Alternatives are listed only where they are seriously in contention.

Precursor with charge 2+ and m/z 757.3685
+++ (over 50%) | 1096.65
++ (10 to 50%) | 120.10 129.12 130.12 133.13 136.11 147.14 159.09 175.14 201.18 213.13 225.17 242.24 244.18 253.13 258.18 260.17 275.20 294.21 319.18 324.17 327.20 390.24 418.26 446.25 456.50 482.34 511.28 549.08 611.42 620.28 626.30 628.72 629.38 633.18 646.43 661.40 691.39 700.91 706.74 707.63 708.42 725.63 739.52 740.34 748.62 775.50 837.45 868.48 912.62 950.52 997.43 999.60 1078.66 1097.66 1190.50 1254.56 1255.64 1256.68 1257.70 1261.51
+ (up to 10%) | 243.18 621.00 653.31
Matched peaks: 129.12 [y1-18]; 147.14 [y1]; 159.09 [b2]; 242.24 [y2-18]; 258.18 [b3]; 260.17 [y2]; 390.24 [a4]; 418.26 [b4]; 446.25 [y4]; 549.08 [y10^2]; 628.72 [y11^2]; 646.43 [y6]; 748.62 [precursor-18^2]; 775.50 [y7]; 868.48 [b8]; 912.62 [y8]; 999.60 [y9]; 1096.65 [y10]; 1097.66 [y10+i]; 1254.56 [b12]; 1255.64 [b12+i]; 1256.68 [y11]; 1257.70 [y11+i]
Call: TGVC[Carbamidomethyl]PSHESLGELK
Confidence: very high, 99%
Modified residues: carbamidomethylation on C4
Molecular formula: C63H104N18O23S
Theoretical neutral mass: 1512.7242 Da
Error: -1.2 ppm
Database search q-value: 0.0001
Species: Exaiptasia diaphana
Neutral mass: 1512.722 Da

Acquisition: The sample was obtained from Exaiptasia diaphana. Recorded for this sample: material: host tissue fraction (symbionts removed). The proteins underwent trypsin digestion. Mass spectrometer: Orbitrap Fusion Lumos. Fragmentation method: HCD. MS2 resolution: low (0.5 m/z tolerance).